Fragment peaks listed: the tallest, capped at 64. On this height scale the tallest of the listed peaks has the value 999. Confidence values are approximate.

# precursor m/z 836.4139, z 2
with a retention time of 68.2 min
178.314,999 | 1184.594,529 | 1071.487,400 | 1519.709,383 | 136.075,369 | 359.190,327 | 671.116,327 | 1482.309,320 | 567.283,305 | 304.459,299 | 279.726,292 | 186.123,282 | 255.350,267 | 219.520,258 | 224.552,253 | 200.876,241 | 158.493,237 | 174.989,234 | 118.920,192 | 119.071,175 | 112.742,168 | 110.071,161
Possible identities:
- SASLELLDFEHPEGK [possible]
Ion assignments: 110.071: imm(H) | 186.123: y2-H2O | 359.190: b4 | 567.283: y5 | 1184.594: y10

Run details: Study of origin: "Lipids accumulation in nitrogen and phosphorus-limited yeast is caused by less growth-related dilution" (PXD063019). Organisms in this study: Yarrowia lipolytica and Rhodotorula toruloides. Sample conditions: strain: IFO0880; material: cells; method: label-free data-dependent acquisition, Orbitrap Fusion Lumos. Digestion was done with trypsin. Tandem mass spectra were obtained by HCD.